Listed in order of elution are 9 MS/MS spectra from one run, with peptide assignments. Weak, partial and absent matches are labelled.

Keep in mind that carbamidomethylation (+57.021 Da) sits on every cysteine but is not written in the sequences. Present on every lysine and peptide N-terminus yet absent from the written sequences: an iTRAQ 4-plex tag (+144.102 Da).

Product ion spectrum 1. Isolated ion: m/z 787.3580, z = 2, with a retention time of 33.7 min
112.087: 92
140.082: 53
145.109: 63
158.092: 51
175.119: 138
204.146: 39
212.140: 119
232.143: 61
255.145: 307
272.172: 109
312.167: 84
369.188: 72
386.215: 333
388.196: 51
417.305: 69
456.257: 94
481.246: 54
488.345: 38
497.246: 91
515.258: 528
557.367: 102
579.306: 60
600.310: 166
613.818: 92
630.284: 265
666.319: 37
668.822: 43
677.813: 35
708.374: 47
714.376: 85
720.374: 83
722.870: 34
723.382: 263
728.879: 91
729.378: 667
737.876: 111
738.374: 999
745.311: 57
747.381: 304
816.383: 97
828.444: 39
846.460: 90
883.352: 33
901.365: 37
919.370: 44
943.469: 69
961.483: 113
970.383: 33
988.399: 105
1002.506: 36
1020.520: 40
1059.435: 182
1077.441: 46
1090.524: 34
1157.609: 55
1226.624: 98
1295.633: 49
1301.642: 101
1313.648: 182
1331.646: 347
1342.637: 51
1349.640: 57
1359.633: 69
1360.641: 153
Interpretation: KAS[Phospho]SSDDEGGPR
P(correct): 85%
Competing matches: KASSS[Phospho]DDEGGPR (10%)
Chemical formula: C54[13C]6H101N18[15N]2O27P; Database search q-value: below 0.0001; Protein: A-kinase anchor protein 12 (Akap12, Q9WTQ5); Residues: 680-691
Interpreted peaks for the leading candidate: y1 175.119; y2 272.172; y4 386.215; y5 515.258; y6 630.284; y7 745.311; y9 919.370; b1 417.305; b2 488.345; y1-NH3 158.092; y2-NH3 255.145; y3-NH3 312.167; y4-NH3 369.188; y5-H2O 497.246; y9-H2O 901.365; y10-H3PO4 988.399; y11-H3PO4 1059.435; b3-H3PO4 557.367; b6-H3PO4 846.460; b7-H3PO4 961.483; b7-H3PO4++ 481.246; b8-H3PO4 1090.524; prec-H3PO4++ 738.374; immonium R-NH3 112.087; cleaved tag 145.109

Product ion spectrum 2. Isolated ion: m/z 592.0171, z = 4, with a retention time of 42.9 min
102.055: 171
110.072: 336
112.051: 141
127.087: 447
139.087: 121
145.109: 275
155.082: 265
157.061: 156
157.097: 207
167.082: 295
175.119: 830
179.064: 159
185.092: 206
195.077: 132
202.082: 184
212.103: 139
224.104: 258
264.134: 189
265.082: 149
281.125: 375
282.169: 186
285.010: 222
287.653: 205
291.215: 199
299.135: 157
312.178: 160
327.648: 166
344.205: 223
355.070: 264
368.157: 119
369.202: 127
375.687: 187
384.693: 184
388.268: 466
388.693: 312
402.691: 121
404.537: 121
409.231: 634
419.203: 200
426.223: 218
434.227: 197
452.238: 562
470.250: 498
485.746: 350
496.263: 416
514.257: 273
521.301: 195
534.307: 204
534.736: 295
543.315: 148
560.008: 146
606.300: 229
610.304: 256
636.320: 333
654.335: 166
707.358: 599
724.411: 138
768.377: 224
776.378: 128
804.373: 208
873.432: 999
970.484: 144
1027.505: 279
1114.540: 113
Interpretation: HSTPSNSSNPSGPPS[Phospho]PNSPHR
P(correct): 99%
Chemical formula: C91[13C]3H146N32[15N]O37P; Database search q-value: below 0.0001; Protein: Serine/threonine-protein kinase MRCK beta (Cdc42bpb, Q7TT50); Residues: 1678-1698
Interpreted peaks: y1 175.119; y2 312.178; y3 409.231; y4 496.263; y5 610.304; y6 707.358; y9++ 534.736; b1 282.169; b2 369.202; b3 470.250; b5 654.335; b6 768.377; b6++ 384.693; y7-H3PO4 776.378; y7-H3PO4++ 388.693; y8-H3PO4 873.432; y9-H3PO4 970.484; y9-H3PO4++ 485.746; y10-H3PO4 1027.505; y10-H3PO4++ 514.257; y11-H3PO4 1114.540; y12-H3PO4++ 606.300; b3-H2O 452.238; b5-H2O 636.320; b6-H2O++ 375.687; b7-H2O++ 419.203; int GP-CO 127.087; int GP 155.082; int PS-CO 157.097; int PS-H2O 167.082; int PS 185.092; int SN 202.082; int NP 212.103; int PSN-H2O 281.125; int PSN 299.135; immonium H 110.072; cleaved tag 145.109

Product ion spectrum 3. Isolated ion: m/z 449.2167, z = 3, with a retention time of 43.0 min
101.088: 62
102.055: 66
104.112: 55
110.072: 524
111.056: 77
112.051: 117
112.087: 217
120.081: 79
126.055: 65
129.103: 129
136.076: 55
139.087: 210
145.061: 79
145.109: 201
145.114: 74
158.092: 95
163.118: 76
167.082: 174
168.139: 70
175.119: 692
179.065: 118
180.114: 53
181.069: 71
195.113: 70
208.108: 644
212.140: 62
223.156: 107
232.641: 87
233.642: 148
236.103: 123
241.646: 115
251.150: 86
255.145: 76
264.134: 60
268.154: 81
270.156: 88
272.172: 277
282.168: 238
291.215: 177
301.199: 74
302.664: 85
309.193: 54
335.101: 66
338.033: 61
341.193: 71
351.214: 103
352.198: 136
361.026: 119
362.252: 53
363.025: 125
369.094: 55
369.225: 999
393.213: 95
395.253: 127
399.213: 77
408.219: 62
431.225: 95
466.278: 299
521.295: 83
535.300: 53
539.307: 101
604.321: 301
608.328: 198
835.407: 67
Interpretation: HLSGSSS[Phospho]PPPR
P(correct): 95%
Chemical formula: C51[13C]3H89N17[15N]O20P; Protein: Pleckstrin homology domain-containing family A member 7 (Plekha7, Q3UIL6); Residues: 476-486
Interpreted peaks: y1 175.119; y2 272.172; y3 369.225; y4 466.278; y4++ 233.642; b1 282.168; b2 395.253; b3++ 241.646; b4 539.307; b4++ 270.156; y1-NH3 158.092; y2-NH3 255.145; y3-H2O 351.214; y3-NH3 352.198; y5-H3PO4 535.300; y5-H3PO4++ 268.154; b3-H2O++ 232.641; b4-H2O 521.295; b5-H2O 608.328; int SG 145.061; int PP 195.113; immonium H 110.072; immonium R-NH3 112.087; cleaved tag 145.109

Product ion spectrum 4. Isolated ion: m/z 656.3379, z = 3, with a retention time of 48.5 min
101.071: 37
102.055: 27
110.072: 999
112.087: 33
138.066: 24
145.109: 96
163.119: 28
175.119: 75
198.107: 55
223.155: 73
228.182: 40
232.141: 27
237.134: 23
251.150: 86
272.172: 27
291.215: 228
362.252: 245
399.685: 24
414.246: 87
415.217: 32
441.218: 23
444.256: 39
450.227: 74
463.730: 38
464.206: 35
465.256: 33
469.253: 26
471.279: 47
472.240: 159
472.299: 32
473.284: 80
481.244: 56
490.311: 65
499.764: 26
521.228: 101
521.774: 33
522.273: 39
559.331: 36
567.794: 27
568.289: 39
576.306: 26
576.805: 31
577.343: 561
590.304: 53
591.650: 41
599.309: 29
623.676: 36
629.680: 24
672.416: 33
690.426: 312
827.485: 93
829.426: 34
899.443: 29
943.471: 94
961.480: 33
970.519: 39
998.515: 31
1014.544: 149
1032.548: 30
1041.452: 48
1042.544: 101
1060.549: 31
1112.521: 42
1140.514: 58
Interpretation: RTS[Phospho]TQENVHLSQAK
P(correct): 55%
Competing matches: RT[Phospho]STQENVHLSQAK (25%); RTST[Phospho]QENVHLSQAK (15%)
Protein: Membrane-bound glycerophospholipid O-acyltransferase 2 (Mboat2, Q8R3I2); Residues: 470-483
Interpreted peaks for the leading candidate: y1 291.215; y2 362.252; y3 490.311; y4 577.343; y5 690.426; y6 827.485; y6++ 414.246; b5++ 399.685; b6++ 464.206; b7 1041.452; b7++ 521.228; b8 1140.514; y3-H2O 472.299; y3-NH3 473.284; y4-H2O 559.331; y5-H2O 672.416; y9-NH3++ 576.805; b3-H3PO4 471.279; b6-H3PO4 829.426; b6-H3PO4++ 415.217; b7-H3PO4 943.471; b7-H3PO4++ 472.240; b8-H3PO4 1042.544; b8-H3PO4++ 521.774; b9-H3PO4++ 590.304; a8 1112.521; prec-H3PO4+++ 623.676; int HL-CO 223.155; int VH 237.134; int HL 251.150; immonium Q 101.071; immonium E 102.055; immonium H 110.072; immonium R-NH3 112.087; cleaved tag 145.109; b8-H3PO4++ isotope 522.273

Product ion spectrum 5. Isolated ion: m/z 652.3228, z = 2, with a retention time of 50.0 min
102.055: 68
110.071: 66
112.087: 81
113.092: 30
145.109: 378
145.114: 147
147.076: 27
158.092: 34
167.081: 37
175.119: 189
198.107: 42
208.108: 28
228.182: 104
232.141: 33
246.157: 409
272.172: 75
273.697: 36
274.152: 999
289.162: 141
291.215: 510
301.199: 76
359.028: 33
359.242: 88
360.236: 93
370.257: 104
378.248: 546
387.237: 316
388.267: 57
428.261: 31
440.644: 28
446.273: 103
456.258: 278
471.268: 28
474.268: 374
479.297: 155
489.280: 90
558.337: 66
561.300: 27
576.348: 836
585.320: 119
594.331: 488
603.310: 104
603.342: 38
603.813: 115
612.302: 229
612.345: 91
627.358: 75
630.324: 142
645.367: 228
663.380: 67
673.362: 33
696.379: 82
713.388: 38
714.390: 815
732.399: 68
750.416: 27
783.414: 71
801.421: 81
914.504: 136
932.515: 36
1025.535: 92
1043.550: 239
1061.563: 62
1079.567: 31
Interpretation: EISSS[Phospho]PTSK
P(correct): 85%
Competing matches: EISS[Phospho]SPTSK (10%); EIS[Phospho]SSPTSK (5%)
Chemical formula: C46[13C]6H91N12[15N]2O22P; Protein: Serine/arginine repetitive matrix protein 2 (Srrm2, Q8BTI8); Residues: 450-458
Interpreted peaks for the leading candidate: y1 291.215; y2 378.248; y3 479.297; y4 576.348; b1 274.152; b2 387.237; b3 474.268; b4 561.300; y2-H2O 360.236; y4-H2O 558.337; y5-H3PO4 645.367; y6-H3PO4 732.399; y8-H3PO4 932.515; b3-H2O 456.258; b5-H3PO4 630.324; a1 246.157; a2 359.242; a3 446.273; immonium E 102.055; cleaved tag 145.109

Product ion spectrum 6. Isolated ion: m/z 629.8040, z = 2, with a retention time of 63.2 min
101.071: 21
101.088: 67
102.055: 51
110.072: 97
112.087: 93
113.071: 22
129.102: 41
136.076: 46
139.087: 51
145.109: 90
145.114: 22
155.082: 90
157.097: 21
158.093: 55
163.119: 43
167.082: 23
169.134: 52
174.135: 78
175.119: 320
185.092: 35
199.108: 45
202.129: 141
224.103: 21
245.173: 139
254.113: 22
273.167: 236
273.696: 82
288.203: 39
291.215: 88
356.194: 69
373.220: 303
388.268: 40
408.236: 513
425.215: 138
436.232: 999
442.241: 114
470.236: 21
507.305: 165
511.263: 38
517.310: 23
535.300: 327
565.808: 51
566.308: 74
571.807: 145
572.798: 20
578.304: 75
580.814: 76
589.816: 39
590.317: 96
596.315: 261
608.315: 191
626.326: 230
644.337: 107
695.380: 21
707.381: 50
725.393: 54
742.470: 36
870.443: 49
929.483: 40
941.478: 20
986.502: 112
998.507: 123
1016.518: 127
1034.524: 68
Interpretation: GAYVPSS[Phospho]PTR
P(correct): 95%
Chemical formula: C49[13C]3H84N14[15N]O19P; Protein: WD repeat domain phosphoinositide-interacting protein 2 (Wipi2, Q80W47); Residues: 389-398
Interpreted peaks: y1 175.119; y3 373.220; b1 202.129; b2 273.167; b3 436.232; b4 535.300; y1-NH3 158.093; y3-NH3 356.194; y4-H3PO4 442.241; y6-H3PO4 626.326; y7-H3PO4 725.393; b9-H3PO4 986.502; a1 174.135; a2 245.173; a3 408.236; a4 507.305; prec-H3PO4++ 580.814; int PS-CO 157.097; int PS-H2O 167.082; int PS 185.092; int PT 199.108; immonium R-NH3 112.087; immonium Y 136.076; cleaved tag 145.109

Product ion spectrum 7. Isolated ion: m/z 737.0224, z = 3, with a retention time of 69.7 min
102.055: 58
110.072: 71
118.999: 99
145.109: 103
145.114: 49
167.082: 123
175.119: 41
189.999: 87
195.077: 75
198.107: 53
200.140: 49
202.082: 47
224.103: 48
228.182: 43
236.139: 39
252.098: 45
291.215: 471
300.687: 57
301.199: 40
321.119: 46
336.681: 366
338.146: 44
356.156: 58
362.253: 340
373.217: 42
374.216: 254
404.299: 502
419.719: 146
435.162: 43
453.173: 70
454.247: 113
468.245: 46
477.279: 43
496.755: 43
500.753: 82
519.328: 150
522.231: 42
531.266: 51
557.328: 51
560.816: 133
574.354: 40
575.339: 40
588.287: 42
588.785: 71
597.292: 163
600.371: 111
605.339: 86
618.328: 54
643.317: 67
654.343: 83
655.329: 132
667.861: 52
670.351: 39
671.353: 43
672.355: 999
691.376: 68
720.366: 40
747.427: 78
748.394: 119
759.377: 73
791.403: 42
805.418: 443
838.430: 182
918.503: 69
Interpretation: RQQDPS[Phospho]PGSNLGGGDDLK
P(correct): 99%
Chemical formula: C82[13C]6H146N27[15N]2O35P; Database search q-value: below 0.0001; Protein: Core-binding factor subunit beta (Cbfb, Q08024); Residues: 168-185
Interpreted peaks: y1 291.215; y2 404.299; y3 519.328; y5 691.376; y6 748.394; y7 805.418; y8 918.503; b3 557.328; b4 672.355; b4++ 336.681; y14-H3PO4++ 720.366; b4-H2O 654.343; b4-NH3 655.329; b6-H3PO4 838.430; b6-H3PO4++ 419.719; b7-H3PO4++ 468.245; b8-H3PO4++ 496.755; b10-H3PO4++ 597.292; int SN 202.082; int PGSN 356.156; cleaved tag 145.109

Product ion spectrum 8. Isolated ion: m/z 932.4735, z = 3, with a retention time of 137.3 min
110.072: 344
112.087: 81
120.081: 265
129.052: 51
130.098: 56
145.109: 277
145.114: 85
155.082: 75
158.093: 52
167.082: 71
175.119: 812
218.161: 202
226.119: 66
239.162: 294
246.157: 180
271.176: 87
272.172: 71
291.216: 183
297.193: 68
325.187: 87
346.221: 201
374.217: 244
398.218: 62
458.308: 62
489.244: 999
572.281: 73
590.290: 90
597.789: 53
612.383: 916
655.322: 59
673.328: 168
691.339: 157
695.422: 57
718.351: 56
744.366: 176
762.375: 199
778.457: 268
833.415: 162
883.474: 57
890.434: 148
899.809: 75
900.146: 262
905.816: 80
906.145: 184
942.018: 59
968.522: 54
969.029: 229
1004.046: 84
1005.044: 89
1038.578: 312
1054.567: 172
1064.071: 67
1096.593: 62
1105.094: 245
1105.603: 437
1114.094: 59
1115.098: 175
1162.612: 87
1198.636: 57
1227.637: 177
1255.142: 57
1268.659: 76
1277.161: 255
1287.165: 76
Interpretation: TGADTTAAGPLFQQRPYPS[Phospho]PGAVLR
P(correct): 99%
Chemical formula: C118[13C]3H192N34[15N]O39P; Protein: Polyglutamine-binding protein 1 (Pqbp1, Q91VJ5); Residues: 227-251
Interpreted peaks: y1 175.119; y4 458.308; y6 612.383; b1 246.157; b3 374.217; b4 489.244; b5 590.290; b6 691.339; b7 762.375; b8 833.415; b9 890.434; y1-NH3 158.093; y2-NH3 271.176; y8-H3PO4 778.457; y10-H3PO4 1038.578; y19-H3PO4++ 1004.046; y20-H3PO4++ 1054.567; y21-H3PO4++ 1105.094; y22-H3PO4++ 1162.612; b5-H2O 572.281; b6-H2O 673.328; b7-H2O 744.366; a1 218.161; a3 346.221; prec-H3PO4+++ 899.809; int GP 155.082; int AGP 226.119; int PGAV 325.187; immonium R-NH3 112.087; immonium F 120.081; cleaved tag 145.109; y21-H3PO4++ isotope 1105.603

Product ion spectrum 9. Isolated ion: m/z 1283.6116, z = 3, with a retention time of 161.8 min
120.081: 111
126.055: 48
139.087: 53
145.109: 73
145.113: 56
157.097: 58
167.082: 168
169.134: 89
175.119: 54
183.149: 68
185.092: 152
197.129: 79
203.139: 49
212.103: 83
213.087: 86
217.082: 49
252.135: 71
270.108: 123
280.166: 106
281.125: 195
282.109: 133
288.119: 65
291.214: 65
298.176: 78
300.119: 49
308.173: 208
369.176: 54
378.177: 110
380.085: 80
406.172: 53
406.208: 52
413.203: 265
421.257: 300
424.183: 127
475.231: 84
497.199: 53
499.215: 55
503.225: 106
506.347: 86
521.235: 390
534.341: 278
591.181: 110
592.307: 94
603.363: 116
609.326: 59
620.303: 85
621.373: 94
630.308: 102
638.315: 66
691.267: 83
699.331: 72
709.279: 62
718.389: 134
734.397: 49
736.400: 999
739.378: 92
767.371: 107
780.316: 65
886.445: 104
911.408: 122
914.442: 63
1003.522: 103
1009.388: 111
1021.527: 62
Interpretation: YLLSDPSTPLSPPGPGDVFFPSLDPVPDS[Phospho]PNSEAI
P(correct): 85%
Chemical formula: C170[13C]3H259N37[15N]O59P; Protein: V-type immunoglobulin domain-containing suppressor of T-cell activation (Vsir, Q9D659); Residues: 274-308
Interpreted peaks: y2 203.139; y6 630.308; y9 1009.388; b1 308.173; b2 421.257; b3 534.341; b4 621.373; b5 736.400; b8 1021.527; y7-H3PO4 699.331; y9-H3PO4 911.408; b4-H2O 603.363; b5-H2O 718.389; b8-H2O 1003.522; a3 506.347; int GPG 212.103; int PPG 252.135; int PGD 270.108; int PLS-H2O 280.166; int SDP-H2O 282.109; int SEA 288.119; int PLS 298.176; int SDP 300.119; int PGDV 369.176; int PDS[Phospho] 380.085; int PPGPG 406.208; int LSDP 413.203; int PGPGD 424.183; int PNSEA 499.215; int PPGPGD 521.235; int PDS[Phospho]PN 591.181; int PSLDPV 609.326; immonium F 120.081; cleaved tag 145.109

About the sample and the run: The sample was obtained from Mus musculus. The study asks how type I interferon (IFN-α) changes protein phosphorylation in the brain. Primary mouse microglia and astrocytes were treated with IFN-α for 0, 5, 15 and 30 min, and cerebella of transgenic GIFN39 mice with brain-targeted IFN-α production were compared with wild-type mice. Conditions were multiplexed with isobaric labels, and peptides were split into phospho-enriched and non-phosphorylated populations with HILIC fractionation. The sample: material: primary astrocytes; extract: singly phosphorylated peptides; fraction: 2. Cleavage enzyme: trypsin. MS used: Q Exactive.